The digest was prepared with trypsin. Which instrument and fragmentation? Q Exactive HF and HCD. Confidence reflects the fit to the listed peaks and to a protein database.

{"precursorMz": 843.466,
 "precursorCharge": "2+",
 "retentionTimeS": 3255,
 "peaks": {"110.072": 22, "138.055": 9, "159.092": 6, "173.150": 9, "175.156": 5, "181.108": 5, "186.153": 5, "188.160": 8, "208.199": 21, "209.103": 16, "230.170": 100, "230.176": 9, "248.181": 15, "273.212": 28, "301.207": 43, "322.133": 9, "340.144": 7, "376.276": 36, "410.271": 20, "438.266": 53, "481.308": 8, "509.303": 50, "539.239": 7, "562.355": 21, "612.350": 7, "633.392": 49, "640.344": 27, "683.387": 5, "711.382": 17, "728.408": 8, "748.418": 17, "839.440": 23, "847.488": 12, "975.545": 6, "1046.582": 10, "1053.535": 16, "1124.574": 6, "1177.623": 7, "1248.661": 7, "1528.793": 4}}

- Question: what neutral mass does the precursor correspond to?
  M = (m/z − 1.00728) × 2 = 1684.917 Da.

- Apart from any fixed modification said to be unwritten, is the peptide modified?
  Yes. The peptide carries the following: a TMT 6/10/11-plex tag on the N-terminus and a TMT 6/10/11-plex tag on K11.

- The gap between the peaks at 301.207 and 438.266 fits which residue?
  Observed 137.059, residue mass 137.059, matched to histidine (H).

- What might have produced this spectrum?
  [TMT6plex]-AHAMAQVDAWK[TMT6plex] (confidence 99%)

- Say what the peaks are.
  230.170 = tag ion, 438.266 = b2, 509.303 = b3, 633.392 = y3, 301.207 = b1, 376.276 = y1, 273.212 = a1, 640.344 = b4, 839.440 = b6, 110.072 = imm. H, 562.355 = y2, 410.271 = a2, 748.418 = y4, 711.382 = b5, 1053.535 = b8, 209.103 = HA internal, 847.488 = y5, 1046.582 = y7, 481.308 = a3, 612.350 = a4, 1248.661 = y9, 340.144 = HAM internal, 1177.623 = y8, 159.092 = imm. W, 975.545 = y6, 1124.574 = b9, 181.108 = HA-CO internal, 683.387 = a5